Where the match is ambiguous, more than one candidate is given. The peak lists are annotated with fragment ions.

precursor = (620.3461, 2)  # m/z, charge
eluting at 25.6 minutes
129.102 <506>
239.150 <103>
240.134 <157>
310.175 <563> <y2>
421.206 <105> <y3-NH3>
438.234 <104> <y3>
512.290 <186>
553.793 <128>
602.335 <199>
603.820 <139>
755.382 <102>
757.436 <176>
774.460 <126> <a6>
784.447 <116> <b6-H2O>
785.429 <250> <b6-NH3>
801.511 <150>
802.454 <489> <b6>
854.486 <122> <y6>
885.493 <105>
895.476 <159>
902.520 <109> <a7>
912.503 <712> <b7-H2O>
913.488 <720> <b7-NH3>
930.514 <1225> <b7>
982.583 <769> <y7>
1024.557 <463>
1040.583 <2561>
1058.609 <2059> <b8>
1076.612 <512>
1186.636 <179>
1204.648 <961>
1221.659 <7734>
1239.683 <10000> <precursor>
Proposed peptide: QEKRFIQKY
Match probability: 0.99
PTMs: none | Calculated mass: 1238.6772 Da | Precursor mass error: +0.4 ppm | Explained intensity: 55% | Cleavages seen: 5 of 8 | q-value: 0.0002 | Protein: Abnormal spindle-like microcephaly-associated protein (ASPM, Q8IZT6) | Residues: 3156-3164 | Organism: Homo sapiens | Residues whose order the peaks leave open: Q1-E2, R4-I6

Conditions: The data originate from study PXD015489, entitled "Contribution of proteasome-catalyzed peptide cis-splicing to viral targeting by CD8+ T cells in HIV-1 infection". Species: Homo sapiens. Experimental condition: strain: C8166; material: T cell line cells; treatment: HIV-1 IIIB infection; extract: HLA class I-bound peptides (W6/32 immunoprecipitation). These are peptides measured without any protease digest. Spectrometer: Orbitrap Fusion Lumos.